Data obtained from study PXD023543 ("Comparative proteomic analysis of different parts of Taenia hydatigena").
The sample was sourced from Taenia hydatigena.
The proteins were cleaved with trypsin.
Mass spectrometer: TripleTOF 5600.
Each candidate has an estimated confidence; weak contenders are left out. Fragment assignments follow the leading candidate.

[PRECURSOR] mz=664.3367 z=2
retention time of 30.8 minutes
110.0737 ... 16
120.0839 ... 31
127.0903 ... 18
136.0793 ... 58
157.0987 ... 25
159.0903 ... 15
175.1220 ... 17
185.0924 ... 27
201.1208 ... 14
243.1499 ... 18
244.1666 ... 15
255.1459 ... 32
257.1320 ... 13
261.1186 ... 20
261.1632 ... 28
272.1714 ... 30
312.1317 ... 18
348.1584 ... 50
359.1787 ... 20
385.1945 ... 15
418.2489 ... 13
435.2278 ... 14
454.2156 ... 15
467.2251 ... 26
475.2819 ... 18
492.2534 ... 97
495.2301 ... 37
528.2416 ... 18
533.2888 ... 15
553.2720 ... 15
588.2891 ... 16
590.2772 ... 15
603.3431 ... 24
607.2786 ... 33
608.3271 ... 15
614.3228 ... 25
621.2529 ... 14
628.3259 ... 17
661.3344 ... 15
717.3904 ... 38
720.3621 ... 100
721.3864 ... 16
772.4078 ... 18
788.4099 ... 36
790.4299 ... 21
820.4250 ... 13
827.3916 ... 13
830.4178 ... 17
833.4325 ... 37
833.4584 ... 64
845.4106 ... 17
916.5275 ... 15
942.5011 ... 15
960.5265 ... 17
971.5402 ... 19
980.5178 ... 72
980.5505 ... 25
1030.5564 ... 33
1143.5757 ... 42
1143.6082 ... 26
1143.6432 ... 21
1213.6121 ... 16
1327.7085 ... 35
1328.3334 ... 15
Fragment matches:
y1 +R 175.1220
y2 +P 272.1714
y3 +Y 435.2278
y4 +G 492.2534
y5 +D 607.2786
y6 +I 720.3621
y7 +L 833.4584
y8 +F 980.5178
y9 +Y 1143.5757
b2 +SP 185.0924
b3 +Y 348.1584
b4 +F 495.2301
b6 +LI 721.3864
y2-NH3 255.1459
a2 157.0987
a4 467.2251
Match: SPYFLIDGYPR
Probability: 99%
Could also be: none in contention
Formula: C64H90N14O17; Calculated monoisotopic mass: 1326.6608 Da; Error: -1.5 ppm; Share of listed intensity explained: 41%; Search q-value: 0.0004